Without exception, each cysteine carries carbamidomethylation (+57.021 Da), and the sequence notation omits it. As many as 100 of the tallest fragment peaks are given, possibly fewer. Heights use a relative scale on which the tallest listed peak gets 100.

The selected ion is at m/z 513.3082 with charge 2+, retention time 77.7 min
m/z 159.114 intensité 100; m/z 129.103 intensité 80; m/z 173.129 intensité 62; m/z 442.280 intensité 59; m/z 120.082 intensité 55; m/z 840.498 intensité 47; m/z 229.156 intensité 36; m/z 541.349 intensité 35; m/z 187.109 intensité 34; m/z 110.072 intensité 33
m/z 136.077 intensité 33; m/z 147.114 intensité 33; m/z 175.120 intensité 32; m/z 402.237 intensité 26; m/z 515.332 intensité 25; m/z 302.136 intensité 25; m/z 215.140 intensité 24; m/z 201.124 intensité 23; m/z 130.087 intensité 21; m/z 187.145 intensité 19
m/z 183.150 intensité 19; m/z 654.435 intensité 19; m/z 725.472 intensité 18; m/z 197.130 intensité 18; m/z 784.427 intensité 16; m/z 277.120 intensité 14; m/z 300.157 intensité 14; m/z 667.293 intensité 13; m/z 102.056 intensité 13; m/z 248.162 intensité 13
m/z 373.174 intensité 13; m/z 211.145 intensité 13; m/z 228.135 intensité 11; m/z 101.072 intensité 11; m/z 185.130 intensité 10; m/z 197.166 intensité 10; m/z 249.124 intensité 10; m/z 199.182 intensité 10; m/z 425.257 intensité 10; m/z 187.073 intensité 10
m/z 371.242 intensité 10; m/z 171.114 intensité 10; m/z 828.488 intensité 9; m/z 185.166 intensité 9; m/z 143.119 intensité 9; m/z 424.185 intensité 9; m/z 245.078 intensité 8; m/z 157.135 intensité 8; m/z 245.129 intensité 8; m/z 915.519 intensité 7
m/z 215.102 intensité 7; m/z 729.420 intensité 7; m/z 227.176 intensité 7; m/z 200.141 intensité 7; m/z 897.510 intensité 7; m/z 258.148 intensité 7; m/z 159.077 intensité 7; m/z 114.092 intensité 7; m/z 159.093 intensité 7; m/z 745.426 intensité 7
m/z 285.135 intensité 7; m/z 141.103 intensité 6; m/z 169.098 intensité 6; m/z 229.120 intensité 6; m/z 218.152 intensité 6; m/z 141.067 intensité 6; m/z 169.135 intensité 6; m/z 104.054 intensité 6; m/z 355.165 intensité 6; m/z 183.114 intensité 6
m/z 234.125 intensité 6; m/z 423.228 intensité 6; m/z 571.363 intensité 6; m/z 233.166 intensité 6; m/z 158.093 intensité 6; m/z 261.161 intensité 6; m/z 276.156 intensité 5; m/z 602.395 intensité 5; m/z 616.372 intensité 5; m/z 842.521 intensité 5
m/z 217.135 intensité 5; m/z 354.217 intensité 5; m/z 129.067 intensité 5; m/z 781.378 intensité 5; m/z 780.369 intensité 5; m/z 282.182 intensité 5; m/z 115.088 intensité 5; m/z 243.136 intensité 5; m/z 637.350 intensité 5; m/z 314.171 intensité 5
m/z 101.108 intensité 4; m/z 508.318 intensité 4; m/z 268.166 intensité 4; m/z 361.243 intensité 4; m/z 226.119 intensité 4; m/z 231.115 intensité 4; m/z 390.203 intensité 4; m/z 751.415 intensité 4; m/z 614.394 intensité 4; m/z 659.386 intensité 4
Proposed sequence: KIFEFLTK - strong, 90%
Modified residues: none
Calculated monoisotopic mass: 1024.5957 Da
Matched intensity: 19%
Bonds covered: 7 of 7
Fragment matches: 147.11: y1, 248.16: y2, 361.24: y3, 508.32: y4, 637.35: y5, 784.43: y6, 897.51: y7, 129.10: y1-H2O, 130.09: y1-NH3, 371.24: b3-H2O, 101.11: a1, 102.06: Imm-E, 120.08: Imm-F
Likely also present: SVDALVPIGR [z=2] - 175.12: y1, 187.11: b2, 302.14: b3, 373.17: b4, 442.28: y4, 541.35: y5, 654.44: y6, 725.47: y7, 840.50: y8

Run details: Organism: Candida albicans. Digestion protease: trypsin. MS instrument: LTQ Orbitrap Elite | fragmentation: HCD.